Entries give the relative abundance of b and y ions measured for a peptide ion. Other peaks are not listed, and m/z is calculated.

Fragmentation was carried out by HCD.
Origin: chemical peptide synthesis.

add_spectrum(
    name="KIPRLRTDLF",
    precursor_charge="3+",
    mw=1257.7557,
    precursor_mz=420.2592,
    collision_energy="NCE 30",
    masses=[166.086,279.170,460.769,490.804,509.296,547.346,565.838,764.430],
    heights=[13,2,1,19,100,2,55,1],
    ann=["y1","y2","y7²⁺","b8²⁺","y8²⁺","b9²⁺","y9²⁺","y6"]
)

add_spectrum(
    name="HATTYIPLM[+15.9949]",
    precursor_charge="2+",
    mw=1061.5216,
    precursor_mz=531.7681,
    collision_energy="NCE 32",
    masses=[166.053,209.103,279.137,310.151,344.177,376.190,392.703,411.199,489.274,574.262,652.337,687.346,784.399,897.483],
    heights=[85,21,28,7,2,100,2,7,2,42,2,67,5,7],
    ann=["y1","b2","y2","b3","b6²⁺","y3","b7²⁺","b4","y4","b5","y5","b6","b7","b8"]
)

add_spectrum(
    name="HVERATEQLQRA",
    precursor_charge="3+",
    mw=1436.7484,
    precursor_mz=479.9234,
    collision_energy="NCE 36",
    masses=[237.135,246.156,261.643,297.161,347.685,366.177,374.215,412.206,476.236,487.299,532.778,536.797,593.315,601.318,650.852,744.400,823.406,845.448,916.485,951.464,1072.586],
    heights=[15,3,5,1,3,1,9,6,12,13,3,11,5,48,100,6,4,8,8,4,2],
    ann=["b2","y2","b4²⁺","b5²⁺","b6²⁺","b3","y3","b7²⁺","b8²⁺","y4","b9²⁺","y9²⁺","b5","y10²⁺","y11²⁺","y6","b7","y7","y8","b8","y9"]
)

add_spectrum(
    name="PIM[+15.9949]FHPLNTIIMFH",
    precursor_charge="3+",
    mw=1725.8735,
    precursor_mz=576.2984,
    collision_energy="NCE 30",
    masses=[156.077,211.144,303.145,321.657,358.180,370.183,426.725,434.186,483.747,505.248,534.271,543.294,547.270,590.813,611.824,642.307,647.355,660.354,758.876,761.401,815.418,875.444,988.528,1067.534,1085.581],
    heights=[100,53,47,7,9,6,4,16,8,5,16,11,18,7,7,23,4,6,39,8,18,16,4,7,9],
    ann=["y1","b2","y2","b5²⁺","b3","b6²⁺","b7²⁺","y3","b8²⁺","b4","b9²⁺","y9²⁺","y4","b10²⁺","y10²⁺","b5","b11²⁺","y5","y12²⁺","y6","y13²⁺","y7","y8","b9","y9"]
)